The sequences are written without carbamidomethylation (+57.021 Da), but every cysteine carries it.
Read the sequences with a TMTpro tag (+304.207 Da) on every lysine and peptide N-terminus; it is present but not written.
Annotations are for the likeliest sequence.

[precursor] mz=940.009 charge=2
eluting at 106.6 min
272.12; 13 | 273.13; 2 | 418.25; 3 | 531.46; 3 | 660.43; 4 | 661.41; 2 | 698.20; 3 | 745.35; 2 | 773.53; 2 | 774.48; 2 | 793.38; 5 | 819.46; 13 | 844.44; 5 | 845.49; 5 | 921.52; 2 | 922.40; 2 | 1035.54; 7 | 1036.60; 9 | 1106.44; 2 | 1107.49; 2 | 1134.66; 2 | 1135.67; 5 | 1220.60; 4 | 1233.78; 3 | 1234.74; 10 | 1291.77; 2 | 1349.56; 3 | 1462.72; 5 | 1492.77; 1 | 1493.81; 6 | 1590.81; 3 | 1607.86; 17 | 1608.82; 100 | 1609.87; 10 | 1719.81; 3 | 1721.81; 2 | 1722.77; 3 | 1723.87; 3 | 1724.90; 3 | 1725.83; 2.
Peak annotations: 272.12: y2 | 745.35: y7 | 844.44: y8 | 418.25: b1 | 531.46: b2 | 660.43: b3 | 773.53: b4 | 1035.54: b6 | 1134.66: b7 | 1233.78: b8 | 1492.77: b11 | 1607.86: b12 | 1590.81: b12-NH3 | 661.41: b3 M+1
Peptide call: LLELFDVVGSDDPR
Probability: 99%
Also possible: none found
Molecular formula: C78[13C]7H136N18[15N]2O27 | Calculated mass: 1878.0059 Da | Backbone bonds with an ion: 9 of 13 | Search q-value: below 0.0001 | From protein: Thioredoxin domain-containing protein EC-YbbN (KY5_5545, A0A291QGI2) | Residues: 300-313 | Observed mass: 1878.003 Da

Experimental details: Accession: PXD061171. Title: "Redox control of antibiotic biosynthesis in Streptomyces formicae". Organism: Streptomyces formicae. The proteins were cleaved with trypsin. Mass spectrometer: Orbitrap Eclipse. Fragmentation method: CID. Fragments were measured at unit resolution, so match them within 0.5 m/z.